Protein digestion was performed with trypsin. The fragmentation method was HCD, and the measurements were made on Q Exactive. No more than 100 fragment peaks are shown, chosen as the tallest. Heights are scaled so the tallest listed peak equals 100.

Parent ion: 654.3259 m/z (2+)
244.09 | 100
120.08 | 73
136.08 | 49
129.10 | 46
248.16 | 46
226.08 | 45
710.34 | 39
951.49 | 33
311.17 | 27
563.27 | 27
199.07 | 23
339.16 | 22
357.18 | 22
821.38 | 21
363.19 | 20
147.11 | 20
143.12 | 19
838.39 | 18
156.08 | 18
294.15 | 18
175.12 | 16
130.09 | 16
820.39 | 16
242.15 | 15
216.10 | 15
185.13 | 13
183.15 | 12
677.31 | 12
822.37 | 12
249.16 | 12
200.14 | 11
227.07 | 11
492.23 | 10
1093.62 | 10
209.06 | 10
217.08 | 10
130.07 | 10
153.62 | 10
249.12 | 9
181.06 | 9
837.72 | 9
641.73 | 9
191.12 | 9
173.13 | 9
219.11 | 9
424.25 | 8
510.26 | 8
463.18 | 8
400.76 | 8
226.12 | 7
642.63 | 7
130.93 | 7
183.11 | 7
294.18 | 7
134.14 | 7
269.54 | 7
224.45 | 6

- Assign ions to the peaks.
  120.08 [imm. F]; 129.10 [y(1)-H2O]; 130.09 [y(1)-NH3]; 147.11 [y(1)]; 191.12 [internal-FA-CO]; 199.07 [internal-DT-H2O]; 216.10 [a(2)]; 217.08 [internal-DT]; 219.11 [internal-FA]; 226.08 [b(2)-H2O]; 227.07 [b(2)-NH3]; 242.15 [internal-IQ]; 244.09 [b(2)]; 248.16 [y(2)]; 339.16 [b(3)-H2O]; 357.18 [b(3)]; 363.19 [y(3)]; 463.18 [internal-FAED]; 492.23 [y(4)]; 563.27 [y(5)]; 710.34 [y(6)]; 820.39 [y(7)-H2O]; 821.38 [y(7)-NH3]; 838.39 [y(7)]; 951.49 [y(8)]

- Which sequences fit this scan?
  ENIIQFAEDTK
Confidence: almost certain
Could also be: none found